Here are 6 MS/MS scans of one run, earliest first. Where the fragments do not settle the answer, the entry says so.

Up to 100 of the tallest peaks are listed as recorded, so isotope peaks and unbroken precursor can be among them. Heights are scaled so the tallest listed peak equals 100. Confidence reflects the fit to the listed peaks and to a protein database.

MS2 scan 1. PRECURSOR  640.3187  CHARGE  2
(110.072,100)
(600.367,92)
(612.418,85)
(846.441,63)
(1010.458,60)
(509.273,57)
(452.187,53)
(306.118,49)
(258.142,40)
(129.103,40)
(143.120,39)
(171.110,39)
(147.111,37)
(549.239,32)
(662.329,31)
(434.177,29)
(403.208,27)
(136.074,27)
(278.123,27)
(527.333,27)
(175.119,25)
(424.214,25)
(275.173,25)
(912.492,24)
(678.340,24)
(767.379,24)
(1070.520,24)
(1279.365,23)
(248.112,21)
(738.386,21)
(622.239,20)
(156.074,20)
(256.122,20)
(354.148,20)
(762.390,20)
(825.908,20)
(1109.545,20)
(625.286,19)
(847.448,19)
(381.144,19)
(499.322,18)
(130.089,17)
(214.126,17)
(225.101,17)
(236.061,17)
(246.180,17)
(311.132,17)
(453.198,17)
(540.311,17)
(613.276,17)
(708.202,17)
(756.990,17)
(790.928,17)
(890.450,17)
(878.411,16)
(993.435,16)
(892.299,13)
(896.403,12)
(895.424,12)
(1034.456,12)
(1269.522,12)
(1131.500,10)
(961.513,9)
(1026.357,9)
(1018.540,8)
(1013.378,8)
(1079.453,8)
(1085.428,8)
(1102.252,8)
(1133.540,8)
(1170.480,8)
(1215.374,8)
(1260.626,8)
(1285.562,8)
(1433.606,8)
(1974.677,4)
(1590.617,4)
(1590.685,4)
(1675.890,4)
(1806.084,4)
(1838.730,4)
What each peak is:
m/z 147.111: y1 +K
m/z 246.180: y2 +V
m/z 600.367: y6
m/z 767.379: y7 +S[Phospho]
m/z 896.403: y8 +E
m/z 1010.458: y9 +N
m/z 1109.545: y10 +V
m/z 171.110: b2 +GI
m/z 1034.456: b10
m/z 1133.540: b11 +V
m/z 129.103: y1-H2O
m/z 878.411: y8-H2O
m/z 912.492: y9-H3PO4
m/z 993.435: y9-NH3
m/z 143.120: a2
Plausible peptides:
1) GIVNES[Phospho]PTGVVK (almost certain)

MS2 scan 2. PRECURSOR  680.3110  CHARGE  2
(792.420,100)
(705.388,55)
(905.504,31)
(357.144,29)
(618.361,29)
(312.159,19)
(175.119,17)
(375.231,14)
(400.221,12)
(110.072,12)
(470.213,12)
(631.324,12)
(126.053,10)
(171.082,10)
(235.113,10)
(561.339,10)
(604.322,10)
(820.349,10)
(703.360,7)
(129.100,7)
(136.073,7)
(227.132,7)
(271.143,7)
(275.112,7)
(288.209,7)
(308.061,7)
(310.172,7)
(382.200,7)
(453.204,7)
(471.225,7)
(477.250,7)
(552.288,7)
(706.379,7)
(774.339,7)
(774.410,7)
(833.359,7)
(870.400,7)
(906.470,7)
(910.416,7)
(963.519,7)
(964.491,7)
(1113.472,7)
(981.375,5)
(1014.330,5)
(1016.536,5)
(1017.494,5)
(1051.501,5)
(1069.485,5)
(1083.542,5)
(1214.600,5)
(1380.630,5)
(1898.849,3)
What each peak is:
m/z 175.119: y1 +R
m/z 375.231: y3 +SL
m/z 561.339: y5 +SV
m/z 618.361: y6 +G
m/z 705.388: y7 +S
m/z 792.420: y8 +S
m/z 905.504: y9 +L
m/z 774.410: y8-H2O
m/z 1016.536: y10-H2O
m/z 552.288: y11-H3PO4 2+
m/z 308.061: b3-H2O
m/z 357.144: b4-H3PO4
m/z 631.324: precursor-H3PO4 2+
Plausible peptides:
1) SAS[Phospho]ELSSGSVSLR (highly likely)
2) S[Phospho]ASELSSGSVSLR (less likely)

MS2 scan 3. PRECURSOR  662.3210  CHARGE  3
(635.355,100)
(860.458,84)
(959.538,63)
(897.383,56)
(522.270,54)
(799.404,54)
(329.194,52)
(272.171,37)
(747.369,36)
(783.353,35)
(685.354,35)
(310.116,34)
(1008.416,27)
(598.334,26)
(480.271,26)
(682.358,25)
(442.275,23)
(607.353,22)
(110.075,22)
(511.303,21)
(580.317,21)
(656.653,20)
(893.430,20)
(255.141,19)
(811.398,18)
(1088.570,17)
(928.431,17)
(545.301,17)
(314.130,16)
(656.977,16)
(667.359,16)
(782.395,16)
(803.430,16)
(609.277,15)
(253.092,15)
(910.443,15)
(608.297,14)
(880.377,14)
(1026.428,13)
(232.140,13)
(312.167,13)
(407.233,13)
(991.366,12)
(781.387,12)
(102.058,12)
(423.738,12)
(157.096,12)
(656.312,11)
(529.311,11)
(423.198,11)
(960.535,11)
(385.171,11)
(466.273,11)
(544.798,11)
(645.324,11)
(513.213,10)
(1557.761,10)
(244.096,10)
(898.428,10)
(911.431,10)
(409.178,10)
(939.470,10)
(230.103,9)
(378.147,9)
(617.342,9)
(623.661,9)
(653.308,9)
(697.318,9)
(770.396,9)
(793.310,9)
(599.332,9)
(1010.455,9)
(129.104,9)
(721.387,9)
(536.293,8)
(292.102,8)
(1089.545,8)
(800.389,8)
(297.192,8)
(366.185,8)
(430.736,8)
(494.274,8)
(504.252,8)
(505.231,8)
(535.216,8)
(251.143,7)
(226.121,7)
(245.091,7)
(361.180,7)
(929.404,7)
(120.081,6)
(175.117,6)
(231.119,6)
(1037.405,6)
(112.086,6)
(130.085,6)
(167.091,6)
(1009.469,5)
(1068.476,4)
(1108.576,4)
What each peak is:
m/z 175.117: y1 +R
m/z 272.171: y2 +P
m/z 329.194: y3 +G
m/z 442.275: y4 +L
m/z 609.277: y5 +S[Phospho]
m/z 783.353: y7 +SS
m/z 897.383: y8 +N
m/z 1026.428: y9 +E
m/z 407.233: b4
m/z 522.270: b5 +D
m/z 635.355: b6 +I
m/z 803.430: b8 +PA
m/z 860.458: b9 +G
m/z 430.736: b9 2+
m/z 959.538: b10 +V
m/z 480.271: b10 2+
m/z 1088.570: b11 +E
m/z 544.798: b11 2+
m/z 645.324: b13 2+ +NS
m/z 255.141: y2-NH3
m/z 312.167: y3-NH3
m/z 511.303: y5-H3PO4
m/z 598.334: y6-H3PO4
m/z 685.354: y7-H3PO4
m/z 799.404: y8-H3PO4
m/z 928.431: y9-H3PO4
m/z 1008.416: y9-H2O
m/z 504.252: b5-H2O
m/z 617.342: b6-H2O
m/z 494.274: a5
m/z 607.353: a6
m/z 656.312: precursor-H2O 3+
m/z 656.653: precursor-NH3 3+
m/z 129.104: VG-CO internal
m/z 157.096: VG internal
m/z 226.121: PAG internal
m/z 244.096: EN internal
m/z 253.092: HD internal
m/z 310.116: GHD internal
m/z 423.198: GHDI internal
m/z 110.075: immonium H
m/z 112.086: immonium R-NH3
m/z 599.332: y6-H3PO4 isotope
m/z 960.535: b10 isotope
Plausible peptides:
1) IVGHDIPAGVENSSS[Phospho]LGPR (more likely than not)
2) IVGHDIPAGVENSS[Phospho]SLGPR (less likely)

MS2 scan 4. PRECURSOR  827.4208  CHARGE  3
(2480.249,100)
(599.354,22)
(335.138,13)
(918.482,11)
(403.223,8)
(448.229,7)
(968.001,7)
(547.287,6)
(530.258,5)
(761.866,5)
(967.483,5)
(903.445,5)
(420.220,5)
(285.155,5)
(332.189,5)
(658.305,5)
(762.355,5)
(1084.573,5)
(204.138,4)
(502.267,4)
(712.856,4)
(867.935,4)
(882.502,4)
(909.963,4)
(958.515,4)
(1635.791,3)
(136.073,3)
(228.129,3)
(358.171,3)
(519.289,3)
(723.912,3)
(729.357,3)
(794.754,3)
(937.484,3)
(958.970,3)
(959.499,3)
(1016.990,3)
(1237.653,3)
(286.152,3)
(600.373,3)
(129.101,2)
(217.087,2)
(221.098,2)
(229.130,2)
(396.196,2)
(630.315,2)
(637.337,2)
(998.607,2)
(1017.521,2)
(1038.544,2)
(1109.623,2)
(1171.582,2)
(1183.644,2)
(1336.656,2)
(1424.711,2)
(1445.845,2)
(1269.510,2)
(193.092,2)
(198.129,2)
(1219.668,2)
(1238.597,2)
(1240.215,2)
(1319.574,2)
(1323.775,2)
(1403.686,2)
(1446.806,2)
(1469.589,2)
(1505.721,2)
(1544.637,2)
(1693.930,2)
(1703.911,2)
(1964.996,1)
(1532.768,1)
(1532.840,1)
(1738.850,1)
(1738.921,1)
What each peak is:
m/z 204.138: y2 +GK
m/z 332.189: y4 +GA
m/z 403.223: y5 +A
m/z 599.354: y7 +PV
m/z 761.866: y15 2+
m/z 1635.791: y16 +I
m/z 867.935: y17 2+ +V
m/z 903.445: y18 2+ +A
m/z 967.483: y19 2+ +Q
m/z 335.138: b3 +YGN
m/z 547.287: b5 +LV
m/z 958.515: b9
m/z 129.101: y1-H2O
m/z 937.484: y11-H3PO4
m/z 1171.582: y13-H3PO4
m/z 1424.711: y15-H3PO4
m/z 918.482: y19-H3PO4 2+
m/z 958.970: y19-NH3 2+
m/z 530.258: b5-NH3
m/z 658.305: b6-NH3
m/z 729.357: b7-NH3
m/z 1038.544: b10-NH3
m/z 519.289: a5
m/z 794.754: precursor-H3PO4 3+
m/z 2480.249: precursor
m/z 285.155: GNL internal
m/z 136.073: immonium Y
Plausible peptides:
1) YGNLVQAVIPRPHPS[Phospho]GDPVAGAGK (almost certain)

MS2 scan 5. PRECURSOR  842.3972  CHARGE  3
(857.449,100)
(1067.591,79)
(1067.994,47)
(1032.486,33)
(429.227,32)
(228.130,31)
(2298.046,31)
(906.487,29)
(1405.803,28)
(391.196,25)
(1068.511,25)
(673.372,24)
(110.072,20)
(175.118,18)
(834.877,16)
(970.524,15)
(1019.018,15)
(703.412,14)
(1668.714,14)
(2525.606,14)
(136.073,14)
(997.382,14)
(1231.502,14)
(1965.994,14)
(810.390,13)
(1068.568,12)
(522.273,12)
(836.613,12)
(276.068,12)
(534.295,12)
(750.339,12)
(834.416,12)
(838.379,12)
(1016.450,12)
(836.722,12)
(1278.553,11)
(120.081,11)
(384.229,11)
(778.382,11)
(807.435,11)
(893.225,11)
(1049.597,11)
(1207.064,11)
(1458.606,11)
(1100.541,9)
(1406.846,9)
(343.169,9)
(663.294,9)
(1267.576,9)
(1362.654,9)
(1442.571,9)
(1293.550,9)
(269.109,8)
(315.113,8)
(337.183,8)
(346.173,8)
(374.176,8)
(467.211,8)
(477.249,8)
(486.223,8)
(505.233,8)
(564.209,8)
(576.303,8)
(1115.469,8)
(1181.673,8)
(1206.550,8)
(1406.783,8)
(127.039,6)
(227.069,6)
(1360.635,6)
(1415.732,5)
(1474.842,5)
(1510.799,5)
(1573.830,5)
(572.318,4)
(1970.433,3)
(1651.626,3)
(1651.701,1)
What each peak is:
m/z 175.118: y1 +R
m/z 576.303: y6
m/z 673.372: y7 +P
m/z 337.183: y7 2+
m/z 857.449: y9 +PS
m/z 429.227: y9 2+
m/z 970.524: y10 +L
m/z 1067.591: y11 +P
m/z 534.295: y11 2+
m/z 1405.803: y14 +PKL
m/z 703.412: y14 2+
m/z 1032.486: y19 2+
m/z 1067.994: y20 2+ +A
m/z 2298.046: y21 +Y
m/z 1206.550: y22 2+ +N
m/z 228.130: b2 +LN
m/z 391.196: b3 +Y
m/z 1458.606: b12
m/z 1668.714: b14 +PL
m/z 834.877: b14 2+
m/z 477.249: y10-NH3 2+
m/z 1474.842: y15-H3PO4
m/z 778.382: y15-NH3 2+
m/z 1965.994: y19-H3PO4
m/z 1019.018: y20-H3PO4 2+
m/z 1100.541: y21-H3PO4 2+
m/z 374.176: b3-NH3
m/z 1360.635: b12-H3PO4
m/z 1651.701: b14-NH3
m/z 834.416: b15-H3PO4 2+
m/z 836.722: precursor-NH3 3+
m/z 136.073: immonium Y
Plausible peptides:
1) LNYATC[Carbamidomethyl]DDS[Phospho]PKLPLPSPSGGLSR (highly likely)

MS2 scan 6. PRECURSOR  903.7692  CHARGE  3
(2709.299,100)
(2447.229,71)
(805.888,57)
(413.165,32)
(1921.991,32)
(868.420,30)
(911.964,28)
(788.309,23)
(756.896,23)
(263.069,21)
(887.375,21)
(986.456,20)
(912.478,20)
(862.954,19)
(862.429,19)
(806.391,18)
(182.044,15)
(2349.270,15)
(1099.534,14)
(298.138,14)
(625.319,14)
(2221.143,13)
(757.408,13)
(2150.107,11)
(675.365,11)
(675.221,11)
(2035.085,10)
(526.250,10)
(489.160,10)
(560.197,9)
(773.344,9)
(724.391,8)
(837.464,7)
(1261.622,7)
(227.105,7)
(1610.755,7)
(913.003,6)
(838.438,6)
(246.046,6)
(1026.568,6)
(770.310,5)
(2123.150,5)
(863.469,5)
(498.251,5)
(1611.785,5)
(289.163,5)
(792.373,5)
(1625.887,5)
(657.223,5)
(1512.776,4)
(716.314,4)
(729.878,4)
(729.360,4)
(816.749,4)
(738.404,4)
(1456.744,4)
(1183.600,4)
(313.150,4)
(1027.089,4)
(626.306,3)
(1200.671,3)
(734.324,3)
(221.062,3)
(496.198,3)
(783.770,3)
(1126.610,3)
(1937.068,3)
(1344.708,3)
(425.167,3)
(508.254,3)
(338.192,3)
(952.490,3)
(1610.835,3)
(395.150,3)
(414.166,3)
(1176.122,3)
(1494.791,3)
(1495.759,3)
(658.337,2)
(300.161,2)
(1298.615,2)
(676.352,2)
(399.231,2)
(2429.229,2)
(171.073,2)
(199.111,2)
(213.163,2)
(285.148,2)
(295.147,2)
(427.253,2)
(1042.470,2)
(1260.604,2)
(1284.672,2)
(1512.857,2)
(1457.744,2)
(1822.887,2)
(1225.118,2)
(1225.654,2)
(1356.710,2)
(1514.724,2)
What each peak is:
m/z 289.163: y2 +NR
m/z 773.344: y5 +FRT[Phospho]
m/z 1298.615: y10
m/z 1610.755: y14
m/z 805.888: y14 2+
m/z 862.429: y15 2+ +L
m/z 1822.887: y16 +V
m/z 911.964: y16 2+
m/z 1921.991: y17 +V
m/z 2035.085: y18 +I
m/z 2150.107: y19 +D
m/z 2221.143: y20 +A
m/z 2447.229: y22 +PE
m/z 263.069: b2 +DM[Oxidation]
m/z 489.160: b4 +PE
m/z 560.197: b5 +A
m/z 675.221: b6 +D
m/z 788.309: b7 +I
m/z 887.375: b8 +V
m/z 986.456: b9 +V
m/z 1099.534: b10 +L
m/z 675.365: y5-H3PO4
m/z 338.192: y5-H3PO4 2+
m/z 1200.671: y10-H3PO4
m/z 1344.708: y12-H3PO4
m/z 1512.776: y14-H3PO4
m/z 756.896: y14-H3PO4 2+
m/z 1625.887: y15-H3PO4
m/z 952.490: y17-H2O 2+
m/z 1937.068: y18-H3PO4
m/z 1026.568: y19-H3PO4 2+
m/z 2123.150: y20-H3PO4
m/z 1126.610: y21-H3PO4 2+
m/z 2349.270: y22-H3PO4
m/z 2429.229: y22-H2O
m/z 425.167: b4-CH4SO
m/z 657.223: b6-H2O
m/z 770.310: b7-H2O
m/z 2709.299: precursor
m/z 298.138: PEA internal
m/z 313.150: PAGS internal
m/z 413.165: PEAD internal
m/z 427.253: DIVV internal
m/z 526.250: PEADI internal
m/z 625.319: PEADIV internal
m/z 414.166: PEAD internal isotope
m/z 806.391: y14 2+ isotope
Plausible peptides:
1) DM[Oxidation]PEADIVVLPAGSPVTLDFRT[Phospho]NR (highly likely)

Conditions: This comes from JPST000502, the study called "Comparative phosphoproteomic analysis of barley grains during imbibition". The study asks how after-ripening, which reduces grain dormancy, changes phosphosignaling in barley embryos during water imbibition. Freshly harvested and after-ripened half-grains were imbibed for 0, 1, 3 and 10 h, and the phosphoproteomes of the dissected embryos were compared. The sample: organism: Hordeum vulgare; strain: Golden Promise; material: embryo; extract: phosphopeptide enrichment (HAMMOC, titania). Protein cleavage by trypsin. The mass spectrometer was TripleTOF 5600.